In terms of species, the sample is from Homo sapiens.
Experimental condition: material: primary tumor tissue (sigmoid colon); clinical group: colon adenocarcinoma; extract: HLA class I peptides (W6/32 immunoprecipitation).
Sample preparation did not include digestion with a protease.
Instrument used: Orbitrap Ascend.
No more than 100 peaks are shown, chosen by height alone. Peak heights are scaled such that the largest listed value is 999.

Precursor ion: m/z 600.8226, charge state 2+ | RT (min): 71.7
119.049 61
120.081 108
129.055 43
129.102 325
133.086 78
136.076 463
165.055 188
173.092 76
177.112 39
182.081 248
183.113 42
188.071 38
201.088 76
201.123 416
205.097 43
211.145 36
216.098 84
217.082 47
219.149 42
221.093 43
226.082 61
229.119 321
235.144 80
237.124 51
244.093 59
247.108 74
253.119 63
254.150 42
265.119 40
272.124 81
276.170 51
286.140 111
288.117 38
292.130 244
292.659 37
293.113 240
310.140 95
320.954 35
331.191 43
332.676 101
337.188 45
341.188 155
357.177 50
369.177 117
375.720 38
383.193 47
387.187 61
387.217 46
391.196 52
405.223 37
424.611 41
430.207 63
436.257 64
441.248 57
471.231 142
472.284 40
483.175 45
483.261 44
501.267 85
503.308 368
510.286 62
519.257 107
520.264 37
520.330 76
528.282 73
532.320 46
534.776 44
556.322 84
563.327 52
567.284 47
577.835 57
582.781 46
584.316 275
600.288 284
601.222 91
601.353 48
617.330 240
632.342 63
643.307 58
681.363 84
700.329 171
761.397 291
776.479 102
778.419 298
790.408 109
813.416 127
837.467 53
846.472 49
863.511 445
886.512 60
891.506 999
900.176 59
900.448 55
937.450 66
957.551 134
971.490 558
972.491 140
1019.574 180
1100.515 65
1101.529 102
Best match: NEARLPPLQY - 99%
Modified residues: none
Molecular formula: C54H85N15O16
Calculated mass: 1199.6299 Da
Error: +0.6 ppm
Share of listed intensity explained: 44%
Bonds covered: 8 of 9
Protein match: Transcription factor CP2-like protein 1 (TFCP2L1, Q9NZI6)
Order not fixed by the main ion series: N1-E2
Explained peaks:
ion	m/z
y1	182.081
y2	310.140
y5	617.330
y7	886.512
y8	957.551
b2	244.093
b4	471.231
b5	584.316
b5^2	292.659
b6	681.363
b6^2	341.188
b7	778.419
b8	891.506
b9	1019.574
b9^2	510.286
y2-H2O	292.130
y2-NH3	293.113
b2-H2O	226.082
b5-NH3	567.284
b6-NH3^2	332.676
b7-NH3	761.397
a2	216.098
a5	556.322
a8	863.511
internal-PPLQ	436.257
imm Y	136.076
Looks chimeric with: VEGTIGDFKAY [z=2] - b2 229.119, y2 253.119, b3 286.140, b4 387.187, y4 528.282, y5 643.307, y6 700.329, y7 813.416, y9 971.490